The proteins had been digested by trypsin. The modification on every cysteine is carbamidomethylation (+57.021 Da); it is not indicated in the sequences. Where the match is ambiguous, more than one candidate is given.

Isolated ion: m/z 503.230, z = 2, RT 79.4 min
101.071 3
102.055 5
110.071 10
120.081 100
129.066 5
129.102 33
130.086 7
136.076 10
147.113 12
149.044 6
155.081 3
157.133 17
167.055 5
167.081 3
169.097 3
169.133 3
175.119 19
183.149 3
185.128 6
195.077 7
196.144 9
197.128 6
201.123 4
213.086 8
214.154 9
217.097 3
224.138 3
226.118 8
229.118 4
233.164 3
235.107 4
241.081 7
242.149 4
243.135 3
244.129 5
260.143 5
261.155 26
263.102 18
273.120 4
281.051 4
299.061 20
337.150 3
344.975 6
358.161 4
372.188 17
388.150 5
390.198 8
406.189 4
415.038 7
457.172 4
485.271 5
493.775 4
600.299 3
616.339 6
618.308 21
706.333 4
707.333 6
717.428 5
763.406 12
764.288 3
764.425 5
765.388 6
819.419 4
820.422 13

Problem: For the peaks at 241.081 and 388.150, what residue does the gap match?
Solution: gap=147.069; residue=phenylalanine (F); residue mass=147.068

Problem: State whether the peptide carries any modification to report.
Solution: Yes, record cyclisation to pyroglutamate on the N-terminus.

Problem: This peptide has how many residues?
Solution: The peptide has 8 residues.

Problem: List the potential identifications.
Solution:
* [-17.0265]-QEFDLENK 0.98

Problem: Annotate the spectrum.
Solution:
- 147.113: y1
- 261.155: y2
- 390.198: y3
- 618.308: y5
- 241.081: b2
- 388.150: b3
- 129.102: y1-H2O
- 130.086: y1-NH3
- 244.129: y2-NH3
- 372.188: y3-H2O
- 485.271: y4-H2O
- 600.299: y5-H2O
- 213.086: a2
- 201.123: int. DL-CO
- 229.118: int. DL
- 235.107: int. FD-CO
- 243.135: int. LE
- 263.102: int. FD
- 358.161: int. DLE
- 101.071: imm Q
- 102.055: imm E
- 120.081: imm F

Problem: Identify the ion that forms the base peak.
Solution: The signal at m/z 120.081 is annotated imm F: the immonium ion of phenylalanine.

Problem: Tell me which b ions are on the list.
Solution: b2 and b3.

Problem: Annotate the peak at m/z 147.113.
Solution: It is y1 at m/z 147.113: the last residue (K), charge 1+.